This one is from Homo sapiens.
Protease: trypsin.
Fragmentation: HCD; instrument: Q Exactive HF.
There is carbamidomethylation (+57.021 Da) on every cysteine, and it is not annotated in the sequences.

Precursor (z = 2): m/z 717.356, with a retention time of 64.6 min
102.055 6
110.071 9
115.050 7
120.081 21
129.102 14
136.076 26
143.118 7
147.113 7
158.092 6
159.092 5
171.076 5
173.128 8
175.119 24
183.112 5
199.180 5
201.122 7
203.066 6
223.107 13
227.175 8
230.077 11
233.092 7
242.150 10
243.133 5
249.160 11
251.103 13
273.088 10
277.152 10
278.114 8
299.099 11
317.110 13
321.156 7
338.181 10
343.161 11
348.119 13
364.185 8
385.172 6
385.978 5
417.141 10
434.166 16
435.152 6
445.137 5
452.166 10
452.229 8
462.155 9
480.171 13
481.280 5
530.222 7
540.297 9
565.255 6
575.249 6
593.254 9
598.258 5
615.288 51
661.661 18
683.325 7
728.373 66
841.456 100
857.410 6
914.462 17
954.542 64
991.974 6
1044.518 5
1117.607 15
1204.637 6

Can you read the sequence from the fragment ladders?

Converting the precursor at m/z 717.356 (2+) to neutral mass gives 1432.697 Da.

Starting from water plus a proton (19.018), the y series reads from the C-terminus:
y1 175.119: +156.101 = R
y2 338.181: +163.062 = Y
y3 452.229: +114.048 = N
y4 615.288: +163.059 = Y
y5 728.373: +113.085 = L/I
y6 841.456: +113.083 = L/I
y7 954.542: +113.086 = L/I
y8 1117.607: +163.065 = Y
y9 1204.637: +87.030 = S
From the last y ion up to MH+: 229.07 = a gap that could be D + N

b ladder, read from the N-terminal end, beginning with a proton (1.007):
b? 115.050: +114.043 = a mass that would fit N, or G + G
b? 230.077: +115.027 = D
b? 317.110: +87.033 = S
b? 480.171: +163.061 = Y
b? 593.254: +113.083 = L/I

These steps get as far as [114.043 Da]DSYLLLYNYR, leaving the gaps open. Leu and Ile weigh the same, so both are written L.

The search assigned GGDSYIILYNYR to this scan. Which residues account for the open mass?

The gap of 114.043 is GG, calculated 114.043.
Calculated mass 1432.699 Da; observed 1432.697 Da.

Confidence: 99%
Interpreted peaks: 841.456 (y6); 728.373 (y5); 954.542 (y7); 615.288 (y4); 136.076 (immonium Y); 175.119 (y1); 1117.607 (y8); 480.171 (b5); 223.107 (SY-28 internal); 251.103 (SY internal); 317.110 (b4); 299.099 (b4-18); 230.077 (b3); 249.160 (YI-28 internal); 277.152 (YI internal); 338.181 (y2); 593.254 (b6); 278.114 (YN internal); 364.185 (SYI internal); 452.229 (y3); 227.175 (II internal); 233.092 (SY-18 internal); 321.156 (y2-17); 115.050 (b2); 158.092 (y1-17); 1204.637 (y9); 575.249 (b6-18); 203.066 (DS internal); 598.258 (y4-17); 199.180 (II-28 internal)